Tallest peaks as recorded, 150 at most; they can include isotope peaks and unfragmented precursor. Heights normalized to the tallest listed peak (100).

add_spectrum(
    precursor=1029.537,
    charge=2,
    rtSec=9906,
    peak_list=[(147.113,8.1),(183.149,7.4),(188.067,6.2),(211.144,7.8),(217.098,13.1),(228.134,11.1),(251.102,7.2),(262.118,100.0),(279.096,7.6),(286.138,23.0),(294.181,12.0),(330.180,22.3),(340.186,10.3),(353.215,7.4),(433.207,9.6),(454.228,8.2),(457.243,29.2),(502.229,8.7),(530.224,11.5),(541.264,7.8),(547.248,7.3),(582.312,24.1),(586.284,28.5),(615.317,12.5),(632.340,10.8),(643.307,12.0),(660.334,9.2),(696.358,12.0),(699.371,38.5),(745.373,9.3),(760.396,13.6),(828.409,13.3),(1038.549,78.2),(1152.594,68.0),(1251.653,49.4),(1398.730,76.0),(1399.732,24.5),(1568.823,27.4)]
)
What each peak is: 147.113 [y1 +K] | 294.181 [y2 +F] | 457.243 [y3 +Y] | 586.284 [y4 +E] | 699.371 [y5 +L] | 828.409 [y6 +E] | 1038.549 [y8 +PI] | 1152.594 [y9 +N] | 1251.653 [y10 +V] | 1398.730 [y11 +F] | 1568.823 [y13 +GI] | 262.118 [b2 +FN] | 547.248 [b5 +LDG] | 660.334 [b6 +I] | 530.224 [b5-NH3] | 643.307 [b6-NH3] | 632.340 [a6] | 183.149 [PI-CO internal] | 211.144 [PI internal] | 228.134 [NL internal] | 286.138 [LDG internal] | 340.186 [PIE internal] | 433.207 [DGIF internal] | 454.228 [NPIE internal] | 582.312 [PIELE internal] | 745.373 [PIELEY internal] | 1399.732 [y11 isotope]
Plausible peptides:
1. FNLDGIFVNPIELEYFK	99%
Mods: none; Formula: C100H144N20O27; Calculated mass: 2057.0510 Da; Explained intensity: 86%; Bonds covered: 13 of 16; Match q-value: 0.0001; Observed mass: 2057.059 Da; Residues whose order the peaks leave open: F1-N2, L3-D4, P10-I11

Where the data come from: Protease: trypsin. MS/MS acquired on Q Exactive Plus.